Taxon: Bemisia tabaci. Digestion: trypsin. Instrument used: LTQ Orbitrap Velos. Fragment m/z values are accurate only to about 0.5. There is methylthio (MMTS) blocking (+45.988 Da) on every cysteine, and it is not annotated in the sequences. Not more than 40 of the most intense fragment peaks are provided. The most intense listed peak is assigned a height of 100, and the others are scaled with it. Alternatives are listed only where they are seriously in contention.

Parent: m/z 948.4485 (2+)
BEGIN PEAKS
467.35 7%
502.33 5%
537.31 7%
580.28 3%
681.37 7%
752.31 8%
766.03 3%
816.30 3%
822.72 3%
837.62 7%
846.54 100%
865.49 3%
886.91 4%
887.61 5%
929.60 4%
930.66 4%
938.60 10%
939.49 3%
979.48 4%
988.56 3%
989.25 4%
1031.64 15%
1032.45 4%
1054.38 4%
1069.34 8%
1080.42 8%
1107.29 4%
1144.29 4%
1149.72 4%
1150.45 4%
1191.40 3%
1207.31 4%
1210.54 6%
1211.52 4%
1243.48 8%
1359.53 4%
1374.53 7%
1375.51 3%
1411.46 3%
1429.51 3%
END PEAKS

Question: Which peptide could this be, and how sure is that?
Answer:
* GFPGYMYTNLATIYER (secure)

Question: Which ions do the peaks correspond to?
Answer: 846.54: y(14)²⁺, 1031.64: b(9), 1080.42: y(9), 1243.48: y(10), 752.31: y(6), 467.35: y(3), 1374.53: y(11), 681.37: y(5), 979.48: y(8), 1144.29: b(10), 1032.45: b(9)+i, 1375.51: y(11)+i, 865.49: y(7), 816.30: b(7), 1429.51: b(13), 1411.46: b(13)-H2O, 580.28: y(4)

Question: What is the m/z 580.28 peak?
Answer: m/z 580.28 is assigned as y(4), that is, the last 4 residues (IYER), charge 1+.

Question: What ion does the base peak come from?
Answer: m/z 846.54: y(14)²⁺, the last 14 residues (PGYMYTNLATIYER), charge 2+.